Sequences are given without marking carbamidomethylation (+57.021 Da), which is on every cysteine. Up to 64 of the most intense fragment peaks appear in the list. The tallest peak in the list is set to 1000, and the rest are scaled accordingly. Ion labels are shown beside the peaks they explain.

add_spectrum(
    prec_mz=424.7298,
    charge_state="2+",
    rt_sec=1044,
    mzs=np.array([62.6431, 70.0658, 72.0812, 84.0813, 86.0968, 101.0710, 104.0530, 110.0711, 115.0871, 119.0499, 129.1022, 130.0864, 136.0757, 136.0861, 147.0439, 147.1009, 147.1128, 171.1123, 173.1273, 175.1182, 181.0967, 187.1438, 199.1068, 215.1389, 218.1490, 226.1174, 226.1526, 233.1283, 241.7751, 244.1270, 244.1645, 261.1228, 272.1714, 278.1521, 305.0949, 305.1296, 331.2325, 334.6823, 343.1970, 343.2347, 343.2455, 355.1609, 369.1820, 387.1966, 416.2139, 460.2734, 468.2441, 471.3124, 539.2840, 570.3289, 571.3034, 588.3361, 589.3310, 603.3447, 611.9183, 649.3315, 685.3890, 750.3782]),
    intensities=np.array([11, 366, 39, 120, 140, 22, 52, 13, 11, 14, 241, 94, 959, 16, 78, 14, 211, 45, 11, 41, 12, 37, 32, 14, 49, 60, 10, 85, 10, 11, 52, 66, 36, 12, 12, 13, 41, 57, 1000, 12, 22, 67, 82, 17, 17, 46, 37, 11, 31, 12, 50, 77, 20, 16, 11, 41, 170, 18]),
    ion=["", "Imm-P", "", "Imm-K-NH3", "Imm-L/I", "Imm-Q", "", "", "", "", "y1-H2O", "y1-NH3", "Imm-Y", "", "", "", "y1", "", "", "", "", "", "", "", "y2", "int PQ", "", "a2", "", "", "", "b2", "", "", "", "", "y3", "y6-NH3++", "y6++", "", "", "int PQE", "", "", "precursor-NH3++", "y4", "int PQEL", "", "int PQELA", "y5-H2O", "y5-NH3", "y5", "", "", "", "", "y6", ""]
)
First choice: YPQELAK
Match confidence: near certain
PTMs: none | Calculated mass: 847.4440 Da | Bond coverage: 6 of 6 | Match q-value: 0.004 | Source protein: Elongation factor 1-gamma (PSYICH_LOCUS10838, A0A9P0D676) | Residues: 320-326 | Observed mass: 847.445 Da

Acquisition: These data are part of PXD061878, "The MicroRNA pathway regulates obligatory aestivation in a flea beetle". Sample source (organism): Psylliodes chrysocephalus. The sample: material: whole body, adult females (pool of 4). The protease used was trypsin. Instrument and fragmentation method: Q Exactive, HCD.